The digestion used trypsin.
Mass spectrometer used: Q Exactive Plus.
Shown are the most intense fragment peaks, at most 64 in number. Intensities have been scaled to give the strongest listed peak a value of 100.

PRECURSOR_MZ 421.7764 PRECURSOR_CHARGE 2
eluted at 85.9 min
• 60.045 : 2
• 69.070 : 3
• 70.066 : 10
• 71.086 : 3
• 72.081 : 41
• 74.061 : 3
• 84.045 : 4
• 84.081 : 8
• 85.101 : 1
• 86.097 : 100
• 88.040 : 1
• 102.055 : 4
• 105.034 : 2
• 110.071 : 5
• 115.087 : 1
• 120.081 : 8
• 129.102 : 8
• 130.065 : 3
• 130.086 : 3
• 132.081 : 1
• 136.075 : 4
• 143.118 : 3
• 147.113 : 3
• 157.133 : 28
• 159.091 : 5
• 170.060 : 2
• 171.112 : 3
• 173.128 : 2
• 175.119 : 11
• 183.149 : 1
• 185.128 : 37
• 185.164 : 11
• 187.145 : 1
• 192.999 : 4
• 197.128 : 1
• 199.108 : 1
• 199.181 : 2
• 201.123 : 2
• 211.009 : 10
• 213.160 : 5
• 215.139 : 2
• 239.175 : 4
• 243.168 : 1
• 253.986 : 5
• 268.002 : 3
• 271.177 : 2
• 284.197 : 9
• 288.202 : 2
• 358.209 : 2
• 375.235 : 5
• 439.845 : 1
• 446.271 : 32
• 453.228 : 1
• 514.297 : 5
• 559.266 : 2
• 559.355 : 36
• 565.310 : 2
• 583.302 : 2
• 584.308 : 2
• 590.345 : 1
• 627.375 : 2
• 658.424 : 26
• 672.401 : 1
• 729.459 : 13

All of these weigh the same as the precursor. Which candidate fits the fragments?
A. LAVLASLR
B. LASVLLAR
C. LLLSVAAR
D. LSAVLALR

Answer: A
The b and y ion matches total 9 for A, 4 for B, 2 for C and 4 for D.

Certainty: confident
What each peak is:
mz,ion
175.119,y1
288.202,y2
375.235,y3
446.271,y4
559.355,y5
658.424,y6
729.459,y7
185.128,b2
284.197,b3
271.177,y2-NH3
358.209,y3-NH3
157.133,a2
143.118,int. AV-CO
171.112,int. AV
173.128,int. SL-CO
185.164,int. VL-CO
201.123,int. SL
213.160,int. VL
60.045,immonium S
72.081,immonium V
86.097,immonium L/I